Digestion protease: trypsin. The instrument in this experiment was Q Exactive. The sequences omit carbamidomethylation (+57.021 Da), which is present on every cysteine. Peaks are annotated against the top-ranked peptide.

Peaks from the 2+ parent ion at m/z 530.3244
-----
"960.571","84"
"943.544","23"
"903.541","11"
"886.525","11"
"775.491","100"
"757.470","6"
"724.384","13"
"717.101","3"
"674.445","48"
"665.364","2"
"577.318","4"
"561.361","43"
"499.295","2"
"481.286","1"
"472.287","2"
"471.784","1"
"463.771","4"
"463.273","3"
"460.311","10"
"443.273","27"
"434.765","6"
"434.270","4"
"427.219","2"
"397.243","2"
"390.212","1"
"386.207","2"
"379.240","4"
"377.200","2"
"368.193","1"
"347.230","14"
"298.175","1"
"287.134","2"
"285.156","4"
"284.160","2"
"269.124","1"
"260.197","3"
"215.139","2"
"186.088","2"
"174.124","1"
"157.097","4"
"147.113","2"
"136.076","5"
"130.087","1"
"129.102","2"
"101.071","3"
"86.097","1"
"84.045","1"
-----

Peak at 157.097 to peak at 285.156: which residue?
Between the peaks lies a gap of 128.059, matching glutamine (Q), for which the residue mass is 128.059.

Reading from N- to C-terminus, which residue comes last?
Lysine, written K.

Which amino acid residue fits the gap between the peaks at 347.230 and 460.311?
Peak-to-peak difference 113.081; matches leucine or isoleucine (L/I), residue mass 113.084.

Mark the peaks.
147.113 is y1 +K, 260.197 is y2 +L, 347.230 is y3 +S, 460.311 is y4 +L, 561.361 is y5 +T, 674.445 is y6 +L, 775.491 is y7 +T, 903.541 is y8 +Q, 960.571 is y9 +G, 157.097 is b2 +VG, 285.156 is b3 +Q, 386.207 is b4 +T, 130.087 is y1-17, 379.240 is y7-18^2+, 886.525 is y8-17, 443.273 is y8-18^2+, 943.544 is y9-17, 471.784 is y9-18^2+, 368.193 is b4-18, 129.102 is a2, 186.088 is GQ internal, 215.139 is TL internal, 269.124 is GQT-18 internal, 287.134 is GQT internal, 84.045 is imm. Q-17, 86.097 is imm. L/I, 101.071 is imm. Q

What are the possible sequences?
VGQTLTLSLK
Conf.: secure

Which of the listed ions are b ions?
b2, b3 and b4.

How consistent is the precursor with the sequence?
Calculation gives m/z 530.3241, hence an error of +0.6 ppm.

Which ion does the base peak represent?
The annotation at m/z 775.491 is y7, which stands for the last 7 residues (TLTLSLK), charge 1+.